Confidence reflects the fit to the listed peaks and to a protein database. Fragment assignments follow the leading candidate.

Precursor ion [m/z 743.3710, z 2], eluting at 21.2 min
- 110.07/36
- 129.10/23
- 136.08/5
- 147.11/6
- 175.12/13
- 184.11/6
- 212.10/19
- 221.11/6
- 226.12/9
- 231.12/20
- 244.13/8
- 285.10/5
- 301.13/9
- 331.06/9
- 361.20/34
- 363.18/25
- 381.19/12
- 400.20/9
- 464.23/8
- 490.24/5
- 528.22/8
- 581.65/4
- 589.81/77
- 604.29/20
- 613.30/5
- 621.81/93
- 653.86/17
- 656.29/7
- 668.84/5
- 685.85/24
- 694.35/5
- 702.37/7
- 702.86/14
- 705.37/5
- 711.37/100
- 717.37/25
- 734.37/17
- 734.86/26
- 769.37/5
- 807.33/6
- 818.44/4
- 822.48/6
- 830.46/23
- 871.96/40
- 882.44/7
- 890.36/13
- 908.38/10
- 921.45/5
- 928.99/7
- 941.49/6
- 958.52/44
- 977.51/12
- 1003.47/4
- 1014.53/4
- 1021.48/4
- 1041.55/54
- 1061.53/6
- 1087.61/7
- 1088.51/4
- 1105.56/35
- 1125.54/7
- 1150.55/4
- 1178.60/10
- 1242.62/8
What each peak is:
m/z 175.12: y1
m/z 361.20: y2
m/z 490.24: y3
m/z 604.29: y4
m/z 717.37: y5
m/z 830.46: y6
m/z 958.52: y7
m/z 1105.56: y8
m/z 1242.62: y9
m/z 621.81: y9(2+)
m/z 685.85: y10(2+)
m/z 244.13: b2
m/z 381.19: b3
m/z 528.22: b4
m/z 656.29: b5
m/z 769.37: b6
m/z 882.44: b7
m/z 1125.54: b9
m/z 941.49: y7-NH3
m/z 1041.55: y8-CH4SO
m/z 1088.51: y8-NH3
m/z 589.81: y9-CH4SO(2+)
m/z 613.30: y9-NH3(2+)
m/z 653.86: y10-CH4SO(2+)
m/z 226.12: b2-H2O
m/z 363.18: b3-H2O
m/z 464.23: b4-CH4SO
m/z 705.37: b6-CH4SO
m/z 711.37: precursor-CH4SO(2+)
m/z 734.37: precursor-H2O(2+)
m/z 734.86: precursor-NH3(2+)
m/z 285.10: int(HM(ox))
m/z 110.07: imm. H
Suggested sequence: DKHM(ox)QLLNEWR - 0.99
Modifications: oxidation on M4
Molecular formula: C64H100N20O19S
Share of listed intensity explained: 73%

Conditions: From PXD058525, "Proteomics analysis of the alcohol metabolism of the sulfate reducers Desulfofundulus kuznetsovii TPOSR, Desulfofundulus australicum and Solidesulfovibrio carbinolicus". Protease for the digest: trypsin. Spectra were recorded on Orbitrap Exploris 480 using HCD fragmentation.